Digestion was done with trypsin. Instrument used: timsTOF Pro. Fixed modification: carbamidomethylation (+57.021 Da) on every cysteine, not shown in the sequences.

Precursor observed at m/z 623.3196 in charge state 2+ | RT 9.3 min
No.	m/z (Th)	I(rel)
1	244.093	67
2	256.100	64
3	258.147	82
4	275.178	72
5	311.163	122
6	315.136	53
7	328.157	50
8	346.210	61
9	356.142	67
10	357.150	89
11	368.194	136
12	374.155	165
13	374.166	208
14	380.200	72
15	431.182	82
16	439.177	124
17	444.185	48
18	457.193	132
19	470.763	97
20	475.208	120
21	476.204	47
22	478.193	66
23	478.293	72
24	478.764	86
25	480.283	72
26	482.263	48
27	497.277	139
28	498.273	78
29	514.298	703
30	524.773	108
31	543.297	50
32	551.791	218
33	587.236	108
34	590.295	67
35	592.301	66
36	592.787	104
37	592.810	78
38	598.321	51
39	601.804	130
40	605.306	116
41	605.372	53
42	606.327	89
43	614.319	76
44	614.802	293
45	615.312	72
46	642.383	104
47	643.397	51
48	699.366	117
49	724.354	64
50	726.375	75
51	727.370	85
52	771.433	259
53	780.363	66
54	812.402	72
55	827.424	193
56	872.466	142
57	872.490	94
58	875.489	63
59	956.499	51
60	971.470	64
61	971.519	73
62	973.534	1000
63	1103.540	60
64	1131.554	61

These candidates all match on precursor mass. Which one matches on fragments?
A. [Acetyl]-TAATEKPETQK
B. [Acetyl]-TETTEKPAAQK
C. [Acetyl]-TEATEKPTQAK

Option B: [Acetyl]-TETTEKPAAQK.

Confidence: secure, 99%
Peak annotations:
y9 973.534
y5 514.298
p-NH3^2 614.802
y7 771.433
y10^2 551.791
b3 374.155
y5-NH3 497.277
internal-PAAQ 368.194
b4-H2O 457.193
b4 475.208
y6 642.383
y8 872.490
y9-NH3^2 478.764
y2-NH3 258.147
p-H2O^2 614.319
b3-H2O 356.142
b9 971.470
y3 346.210
y9-NH3 956.499